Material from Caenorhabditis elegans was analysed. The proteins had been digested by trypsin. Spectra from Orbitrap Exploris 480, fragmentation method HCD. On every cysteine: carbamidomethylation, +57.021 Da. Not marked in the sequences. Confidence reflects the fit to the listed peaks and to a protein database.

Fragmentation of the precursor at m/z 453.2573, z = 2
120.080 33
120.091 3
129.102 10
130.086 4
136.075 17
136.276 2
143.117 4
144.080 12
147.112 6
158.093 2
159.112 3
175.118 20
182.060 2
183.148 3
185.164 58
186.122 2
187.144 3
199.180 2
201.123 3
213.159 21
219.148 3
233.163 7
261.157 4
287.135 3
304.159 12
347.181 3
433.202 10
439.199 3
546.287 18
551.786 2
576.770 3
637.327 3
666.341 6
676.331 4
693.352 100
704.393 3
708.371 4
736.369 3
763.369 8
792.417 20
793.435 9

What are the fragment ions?
y1 (175.118) | y2 (304.159) | y3 (433.202) | y4 (546.287) | y5 (693.352) | y5^2 (347.181) | y6 (792.417) | b2 (213.159) | y1-NH3 (158.093) | y2-NH3 (287.135) | y5-NH3 (676.331) | a2 (185.164) | int(FL-CO) (233.163) | int(FL) (261.157) | F immonium (120.080)

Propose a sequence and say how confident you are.
IVFLEER (very high)

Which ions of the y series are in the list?
y1, y2, y3, y4, y5 and y6.